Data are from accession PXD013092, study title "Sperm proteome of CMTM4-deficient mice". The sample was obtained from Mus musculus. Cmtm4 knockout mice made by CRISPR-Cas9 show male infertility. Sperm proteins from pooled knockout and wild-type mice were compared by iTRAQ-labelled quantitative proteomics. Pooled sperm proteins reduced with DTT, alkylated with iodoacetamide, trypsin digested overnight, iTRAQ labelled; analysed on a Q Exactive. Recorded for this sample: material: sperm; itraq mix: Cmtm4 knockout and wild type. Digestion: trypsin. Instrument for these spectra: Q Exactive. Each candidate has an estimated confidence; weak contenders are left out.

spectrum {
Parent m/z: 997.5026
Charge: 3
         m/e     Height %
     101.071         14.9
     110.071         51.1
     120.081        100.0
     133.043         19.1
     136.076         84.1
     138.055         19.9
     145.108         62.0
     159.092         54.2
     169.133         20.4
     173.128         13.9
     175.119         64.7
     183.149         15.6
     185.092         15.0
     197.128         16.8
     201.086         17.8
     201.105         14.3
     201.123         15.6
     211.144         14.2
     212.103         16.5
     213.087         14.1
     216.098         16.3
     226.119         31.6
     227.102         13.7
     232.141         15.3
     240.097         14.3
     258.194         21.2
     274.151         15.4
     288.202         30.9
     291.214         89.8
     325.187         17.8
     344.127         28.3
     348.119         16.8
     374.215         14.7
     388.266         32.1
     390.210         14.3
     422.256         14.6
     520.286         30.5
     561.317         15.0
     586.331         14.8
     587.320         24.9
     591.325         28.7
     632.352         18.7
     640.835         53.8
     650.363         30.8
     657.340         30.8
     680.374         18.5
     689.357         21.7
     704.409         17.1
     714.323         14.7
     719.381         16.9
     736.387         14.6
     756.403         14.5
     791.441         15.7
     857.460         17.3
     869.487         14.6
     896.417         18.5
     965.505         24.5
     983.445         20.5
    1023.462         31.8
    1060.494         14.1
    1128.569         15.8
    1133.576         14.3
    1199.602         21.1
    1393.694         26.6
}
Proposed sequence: [+144.1021]-ELAQNASSDTPMDPVTFIQTLPSDLR
Match confidence: 60%
Observed mass: 2989.486 Da
Fragment assignments:
175.119 → y1
288.202 → y2
587.320 → y5
274.151 → b1
586.331 → b4
1060.494 → b9
101.071 → immonium Q
120.081 → immonium F
145.108 → cleaved tag